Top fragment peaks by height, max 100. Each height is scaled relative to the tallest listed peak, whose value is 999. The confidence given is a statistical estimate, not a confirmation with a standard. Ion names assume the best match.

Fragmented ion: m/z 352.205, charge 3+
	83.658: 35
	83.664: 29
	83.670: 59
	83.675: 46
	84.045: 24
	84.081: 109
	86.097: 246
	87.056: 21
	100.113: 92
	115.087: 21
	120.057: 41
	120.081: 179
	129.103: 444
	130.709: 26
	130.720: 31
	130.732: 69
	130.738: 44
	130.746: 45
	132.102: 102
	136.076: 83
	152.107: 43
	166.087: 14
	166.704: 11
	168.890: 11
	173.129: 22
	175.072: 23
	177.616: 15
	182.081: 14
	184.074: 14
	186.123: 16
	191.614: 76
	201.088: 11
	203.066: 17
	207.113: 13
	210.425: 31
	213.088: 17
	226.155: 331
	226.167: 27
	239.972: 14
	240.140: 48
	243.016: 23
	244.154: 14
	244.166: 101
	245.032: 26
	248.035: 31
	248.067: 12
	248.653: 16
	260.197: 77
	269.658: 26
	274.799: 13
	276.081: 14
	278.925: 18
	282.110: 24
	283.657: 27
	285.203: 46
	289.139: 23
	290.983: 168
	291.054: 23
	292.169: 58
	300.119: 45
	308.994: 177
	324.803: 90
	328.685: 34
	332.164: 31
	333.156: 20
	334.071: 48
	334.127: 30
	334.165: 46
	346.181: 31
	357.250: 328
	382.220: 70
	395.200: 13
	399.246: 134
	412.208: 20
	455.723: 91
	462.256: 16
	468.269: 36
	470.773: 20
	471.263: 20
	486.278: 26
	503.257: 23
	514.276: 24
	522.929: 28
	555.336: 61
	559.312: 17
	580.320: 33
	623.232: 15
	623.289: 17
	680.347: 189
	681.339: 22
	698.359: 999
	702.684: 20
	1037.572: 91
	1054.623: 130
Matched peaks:
132.10 y1
260.20 y2
357.25 y3
559.31 y5
328.69 y6^2+
285.20 b2
399.25 b3
248.65 b4^2+
292.17 b5^2+
698.36 b6
462.26 b8^2+
382.22 b3-17
191.61 b3-17^2+
240.14 b4-17^2+
283.66 b5-17^2+
680.35 b6-18
175.07 internal SD-28
203.07 internal SD
213.09 internal DP
226.16 internal PK
282.11 internal PSD-18
300.12 internal PSD
84.08 immonium K-17
86.10 immonium L/I
87.06 immonium N
Top candidate: RKNPSDPKL
Confidence: confident
Next best: nothing close
Modifications: none; Molecular formula: C45H79N15O14; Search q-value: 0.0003; Protein match: Delta(14)-sterol reductase LBR (LBR, Q14739); Location: 512-520; Neutral mass: 1053.593 Da; Order not fixed by the main ion series: R1-K2

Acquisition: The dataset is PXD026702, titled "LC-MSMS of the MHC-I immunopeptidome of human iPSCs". Sample source (organism): Homo sapiens. Enzyme: none (no digestion step). Mass spectrometer: Q Exactive HF.